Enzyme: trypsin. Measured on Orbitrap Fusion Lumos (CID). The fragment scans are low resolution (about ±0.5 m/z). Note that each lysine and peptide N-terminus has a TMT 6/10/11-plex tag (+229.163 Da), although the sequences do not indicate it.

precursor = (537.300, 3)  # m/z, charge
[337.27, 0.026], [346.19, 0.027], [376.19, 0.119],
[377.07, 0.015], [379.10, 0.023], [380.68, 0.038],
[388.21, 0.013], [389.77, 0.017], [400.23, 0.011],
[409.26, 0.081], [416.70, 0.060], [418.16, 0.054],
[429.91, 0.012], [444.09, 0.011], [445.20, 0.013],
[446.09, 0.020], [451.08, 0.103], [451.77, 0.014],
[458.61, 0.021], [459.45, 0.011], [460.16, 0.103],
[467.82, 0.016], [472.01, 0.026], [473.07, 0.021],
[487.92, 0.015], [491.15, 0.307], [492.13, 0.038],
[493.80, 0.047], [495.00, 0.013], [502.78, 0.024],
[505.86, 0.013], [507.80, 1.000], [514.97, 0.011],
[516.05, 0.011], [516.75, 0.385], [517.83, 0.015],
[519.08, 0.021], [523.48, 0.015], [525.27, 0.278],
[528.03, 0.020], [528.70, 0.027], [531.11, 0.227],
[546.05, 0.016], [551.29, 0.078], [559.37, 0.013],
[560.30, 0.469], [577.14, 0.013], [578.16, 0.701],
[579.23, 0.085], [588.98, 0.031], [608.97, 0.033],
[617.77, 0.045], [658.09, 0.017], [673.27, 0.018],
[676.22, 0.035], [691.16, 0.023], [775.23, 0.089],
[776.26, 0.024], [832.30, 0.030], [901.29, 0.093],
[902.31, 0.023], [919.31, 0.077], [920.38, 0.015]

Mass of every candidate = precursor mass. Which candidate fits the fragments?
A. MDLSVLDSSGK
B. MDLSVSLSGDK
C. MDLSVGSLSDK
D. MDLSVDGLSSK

(C)
Totals of matched b and y ions: 6 for A, 7 for B, 13 for C and 6 for D.

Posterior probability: 99%
Ion assignments: 376.19 -> y(1) | 491.15 -> y(2) | 578.16 -> y(3) | 346.19 -> y(4)^2 | 418.16 -> y(6)^2 | 676.22 -> b(4) | 775.23 -> b(5) | 832.30 -> b(6) | 416.70 -> b(6)^2 | 919.31 -> b(7) | 460.16 -> b(7)^2 | 516.75 -> b(8)^2 | 560.30 -> b(9)^2 | 617.77 -> b(10)^2 | 409.26 -> y(6)-H2O^2 | 379.10 -> b(5)-H2O^2 | 901.29 -> b(7)-H2O | 451.08 -> b(7)-H2O^2 | 507.80 -> b(8)-H2O^2 | 531.11 -> p-H2O^3 | 377.07 -> y(1) 13C | 492.13 -> y(2) 13C | 579.23 -> y(3) 13C | 776.26 -> b(5) 13C | 902.31 -> b(7)-H2O 13C | 920.38 -> b(7) 13C